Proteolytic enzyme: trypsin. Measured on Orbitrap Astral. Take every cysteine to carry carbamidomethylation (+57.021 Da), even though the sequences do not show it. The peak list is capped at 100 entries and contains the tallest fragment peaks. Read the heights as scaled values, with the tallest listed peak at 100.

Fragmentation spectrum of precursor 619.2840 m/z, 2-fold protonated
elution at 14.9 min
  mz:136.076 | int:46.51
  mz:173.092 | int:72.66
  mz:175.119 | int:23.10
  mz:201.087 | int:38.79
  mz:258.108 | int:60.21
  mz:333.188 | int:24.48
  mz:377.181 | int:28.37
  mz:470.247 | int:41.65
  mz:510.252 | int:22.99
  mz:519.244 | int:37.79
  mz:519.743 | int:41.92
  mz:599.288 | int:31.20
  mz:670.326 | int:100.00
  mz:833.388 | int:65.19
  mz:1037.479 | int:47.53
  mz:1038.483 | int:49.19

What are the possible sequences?
AEGFYAEHSAR (confidence 0.99)

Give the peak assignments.
y1 (175.12), y3 (333.19), y4 (470.25), y5 (599.29), y6 (670.33), y7 (833.39), y9 (1037.48), y9++ (519.24), b2 (201.09), b3 (258.11), a2 (173.09), imm Y (136.08), y9++ isotope (519.74), y9 isotope (1038.48)

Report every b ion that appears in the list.
b2 and b3.